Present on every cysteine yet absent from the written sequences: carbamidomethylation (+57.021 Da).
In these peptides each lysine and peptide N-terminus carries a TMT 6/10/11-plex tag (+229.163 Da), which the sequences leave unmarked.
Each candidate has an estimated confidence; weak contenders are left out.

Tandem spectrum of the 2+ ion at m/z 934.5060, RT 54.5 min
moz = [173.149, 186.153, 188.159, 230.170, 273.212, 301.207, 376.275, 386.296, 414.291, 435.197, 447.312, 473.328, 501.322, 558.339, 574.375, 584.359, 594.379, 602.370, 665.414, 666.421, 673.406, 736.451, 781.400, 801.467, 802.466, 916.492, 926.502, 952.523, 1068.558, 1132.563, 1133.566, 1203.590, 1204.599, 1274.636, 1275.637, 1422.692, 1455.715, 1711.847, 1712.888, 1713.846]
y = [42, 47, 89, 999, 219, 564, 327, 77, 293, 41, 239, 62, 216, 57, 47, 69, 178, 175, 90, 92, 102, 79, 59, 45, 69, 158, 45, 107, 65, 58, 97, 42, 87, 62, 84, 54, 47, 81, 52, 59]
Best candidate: ALSTAQDSEAAFAK, probability 0.90
Formula: C76[13C]8H136N18[15N]2O27
Mass error: -6.3 ppm
Share of listed intensity explained: 80%
Bond coverage: 12 of 13
From protein: Telomeric repeat-binding factor 2 (Terf2, O35144)
Protein positions: 338-351
Measured neutral mass: 1866.997 Da
Identified fragments:
m/z 230.170: cleaved tag
m/z 273.212: a1
m/z 301.207: b1
m/z 376.275: y1
m/z 386.296: a2
m/z 414.291: b2
m/z 447.312: y2
m/z 473.328: a3
m/z 501.322: b3
m/z 574.375: a4
m/z 584.359: b4-H2O
m/z 594.379: y3
m/z 602.370: b4
m/z 665.414: y4
m/z 673.406: b5
m/z 736.451: y5
m/z 801.467: b6
m/z 916.492: b7
m/z 952.523: y7
m/z 1132.563: b9
m/z 1203.590: b10
m/z 1274.636: b11
m/z 1275.637: b11 M+1

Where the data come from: The study covers Homo sapiens and Mus musculus. Experimental condition: method: TMT isobaric labelling, high pH reversed-phase fractionation, nanoLC-MS/MS DDA; fraction: fraction 11. The digestion used trypsin. Note that fragmentation was by HCD.